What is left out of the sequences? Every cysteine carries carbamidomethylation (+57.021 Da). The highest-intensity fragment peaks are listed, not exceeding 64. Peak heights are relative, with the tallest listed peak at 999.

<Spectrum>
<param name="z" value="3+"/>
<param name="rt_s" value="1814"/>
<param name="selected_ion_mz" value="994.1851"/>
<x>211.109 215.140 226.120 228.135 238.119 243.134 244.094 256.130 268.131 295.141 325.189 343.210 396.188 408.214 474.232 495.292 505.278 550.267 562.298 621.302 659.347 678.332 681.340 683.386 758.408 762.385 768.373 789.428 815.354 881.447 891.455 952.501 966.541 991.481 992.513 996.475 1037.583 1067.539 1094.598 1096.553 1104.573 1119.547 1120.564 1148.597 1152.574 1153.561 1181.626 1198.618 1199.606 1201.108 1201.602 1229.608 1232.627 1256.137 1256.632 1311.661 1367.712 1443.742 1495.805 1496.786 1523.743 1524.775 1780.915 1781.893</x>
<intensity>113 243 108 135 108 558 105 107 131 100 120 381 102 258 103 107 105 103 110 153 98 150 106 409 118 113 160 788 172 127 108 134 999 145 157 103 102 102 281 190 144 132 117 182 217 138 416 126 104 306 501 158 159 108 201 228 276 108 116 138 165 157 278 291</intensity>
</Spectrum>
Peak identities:
b2+ 243.13
b18-H2O+ 1781.89
y4+ 408.21
a2+ 215.14
y27-NH3++ 1311.66
y26++ iso1 1256.63
y16+ 1523.74
y8+ 768.37
y23++ 1104.57
y10+ 952.50
y9+ 881.45
y25++ 1198.62
y16++ 762.39
y26++ 1256.14
b18-H2O++ 891.46
int(PSA-H2O) 238.12
int(PSA) 256.13
y7+ 681.34
y22-NH3++ 1067.54
First choice: IEVQDTSGGTTVLRPSASTQALSSSVSSSK
Assignment confidence: 0.90
Molecular formula: C122H210N36O50
Monoisotopic mass: 2979.4997 Da
Intensity explained: 27%
Measured neutral mass: 2979.533 Da
Residues the ladder does not order: I1-E2, V3-Q4, T6-S7, G8-R14, P15-Q20, S24-V26, S27-K30

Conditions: Species in the dataset: Rattus norvegicus and Cavia porcellus. Recorded for this sample: run type: fraction series; material: cochlea (whole tissue); health: healthy; extract: SDS-PAGE in-gel trypsin digest; fraction: gel slice 2. Enzyme used for proteolysis: trypsin. Setup: Q Exactive, HCD.